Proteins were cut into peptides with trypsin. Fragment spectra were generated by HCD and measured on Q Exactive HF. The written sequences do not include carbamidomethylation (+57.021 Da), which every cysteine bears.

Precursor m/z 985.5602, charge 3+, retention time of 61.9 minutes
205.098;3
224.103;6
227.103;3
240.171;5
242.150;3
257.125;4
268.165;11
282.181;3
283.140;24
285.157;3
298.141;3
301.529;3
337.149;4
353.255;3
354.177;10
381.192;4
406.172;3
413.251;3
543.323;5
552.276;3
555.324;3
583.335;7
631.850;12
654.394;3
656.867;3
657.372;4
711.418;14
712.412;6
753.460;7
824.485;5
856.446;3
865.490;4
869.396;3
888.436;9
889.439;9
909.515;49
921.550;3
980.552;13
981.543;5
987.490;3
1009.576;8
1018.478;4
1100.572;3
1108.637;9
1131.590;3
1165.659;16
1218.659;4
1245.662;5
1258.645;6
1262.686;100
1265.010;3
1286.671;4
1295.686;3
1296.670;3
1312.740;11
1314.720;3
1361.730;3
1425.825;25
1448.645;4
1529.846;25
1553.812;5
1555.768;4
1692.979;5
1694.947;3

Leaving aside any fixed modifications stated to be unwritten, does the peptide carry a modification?
Nope.

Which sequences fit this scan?
KGNILQVAGQVGFLPAVPGQAPTPAGPTLR [99%]

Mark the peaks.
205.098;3 int. GF
224.103;6 ?
227.103;3 ?
240.171;5 ?
242.150;3 int. LQ
257.125;4 int. AGQ
268.165;11 int. PAV
282.181;3 int. LPA
283.140;24 b3-17
285.157;3 int. GNI
298.141;3 ?
301.529;3 ?
337.149;4 ?
353.255;3 ?
354.177;10 int. PGQA
381.192;4 ?
406.172;3 ?
413.251;3 b4
543.323;5 y5
552.276;3 int. PGQAPT
555.324;3 ?
583.335;7 b12(2+)
631.850;12 y13(2+)
654.394;3 b6
656.867;3 b13(2+)
657.372;4 b13(2+) M+1
711.418;14 y7
712.412;6 ?
753.460;7 b7
824.485;5 b8
856.446;3 ?
865.490;4 ?
869.396;3 ?
888.436;9 ?
889.439;9 ?
909.515;49 y9
921.550;3 ?
980.552;13 y10
981.543;5 ?
987.490;3 ?
1009.576;8 b10
1018.478;4 ?
1100.572;3 ?
1108.637;9 b11
1131.590;3 ?
1165.659;16 b12
1218.659;4 ?
1245.662;5 y13-17
1258.645;6 ?
1262.686;100 y13
1265.010;3 ?
1286.671;4 ?
1295.686;3 b13-17
1296.670;3 ?
1312.740;11 b13
1314.720;3 ?
1361.730;3 y14
1425.825;25 b14
1448.645;4 ?
1529.846;25 y16
1553.812;5 ?
1555.768;4 ?
1692.979;5 b17
1694.947;3 ?

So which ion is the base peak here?
The peak at m/z 1262.686 is the ion y13, which here means the last 13 residues (PGQAPTPAGPTLR), charge 1+.